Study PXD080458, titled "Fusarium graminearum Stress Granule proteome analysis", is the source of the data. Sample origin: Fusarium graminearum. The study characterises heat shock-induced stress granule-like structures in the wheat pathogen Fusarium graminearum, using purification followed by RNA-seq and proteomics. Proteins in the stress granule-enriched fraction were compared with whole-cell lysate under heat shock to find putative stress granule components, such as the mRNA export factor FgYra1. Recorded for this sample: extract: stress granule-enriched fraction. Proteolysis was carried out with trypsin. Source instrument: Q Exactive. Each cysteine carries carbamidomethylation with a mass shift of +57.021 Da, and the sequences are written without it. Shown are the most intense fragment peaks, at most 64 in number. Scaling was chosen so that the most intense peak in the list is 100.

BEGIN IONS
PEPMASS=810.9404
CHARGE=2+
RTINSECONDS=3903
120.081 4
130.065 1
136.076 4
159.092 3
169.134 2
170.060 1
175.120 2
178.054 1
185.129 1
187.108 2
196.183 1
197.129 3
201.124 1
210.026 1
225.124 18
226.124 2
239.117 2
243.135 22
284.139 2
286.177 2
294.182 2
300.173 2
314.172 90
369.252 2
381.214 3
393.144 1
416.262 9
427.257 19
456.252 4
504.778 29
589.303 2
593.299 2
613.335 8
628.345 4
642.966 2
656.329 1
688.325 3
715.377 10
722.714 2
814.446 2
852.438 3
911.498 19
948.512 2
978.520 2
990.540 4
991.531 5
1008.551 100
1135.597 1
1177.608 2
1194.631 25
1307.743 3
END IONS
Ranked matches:
* (ac)-SIAIWPPVSPDQLR - 99%
Chemical formula: C75H117N19O21
Calculated monoisotopic mass: 1619.8671 Da
Backbone bonds with an ion: 10 of 13
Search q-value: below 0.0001
Measured neutral mass: 1619.866 Da
Labelled peaks:
y9 1008.551
b3 314.172
y9++ 504.778
y10 1194.631
b2 243.135
b4 427.257
y8 911.498
b2-H2O 225.124
y6 715.377
y3 416.262
b5 613.335
y9-NH3 991.531
y5 628.345
y8++ 456.252
y9-H2O 990.540
immonium W 159.092
PPVS internal 381.214
PV internal 197.129
PV-CO internal 169.134
y1 175.120
a3 286.177
y7 814.446
y10-NH3++ 589.303
IW internal 300.173
PPVSPD internal 593.299
WP internal 284.139
PPV internal 294.182
y10-NH3 1177.608
VS internal 187.108
IA internal 185.129